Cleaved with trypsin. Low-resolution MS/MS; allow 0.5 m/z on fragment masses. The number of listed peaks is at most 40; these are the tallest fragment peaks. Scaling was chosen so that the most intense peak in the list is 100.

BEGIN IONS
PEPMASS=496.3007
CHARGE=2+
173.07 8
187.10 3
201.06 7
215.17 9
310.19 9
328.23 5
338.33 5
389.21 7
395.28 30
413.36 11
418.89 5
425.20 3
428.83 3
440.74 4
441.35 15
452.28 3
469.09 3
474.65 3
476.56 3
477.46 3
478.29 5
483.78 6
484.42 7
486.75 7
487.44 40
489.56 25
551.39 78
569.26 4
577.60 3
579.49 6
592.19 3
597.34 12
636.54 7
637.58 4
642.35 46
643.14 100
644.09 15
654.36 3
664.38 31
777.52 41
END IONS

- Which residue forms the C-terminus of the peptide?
  Arginine [R].

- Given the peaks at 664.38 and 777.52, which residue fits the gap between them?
  Subtraction gives 113.14, which matches the residue mass of leucine or isoleucine (L/I) (113.08).

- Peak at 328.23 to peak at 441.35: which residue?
  It works out to 113.12, which fits leucine or isoleucine (L/I) (residue mass 113.08).

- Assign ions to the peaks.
  338.33: y2, 395.28: y3, 551.39: y5, 664.38: y6, 777.52: y7, 215.17: b2, 328.23: b3, 441.35: b4, 597.34: b6, 654.36: b7, 310.19: b3-H2O, 579.49: b6-H2O, 636.54: b7-H2O, 187.10: a2, 413.36: a4, 487.44: p-H2O^2, 637.58: b7-H2O+i

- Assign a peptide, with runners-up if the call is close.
  LTLIGVGYR, 99%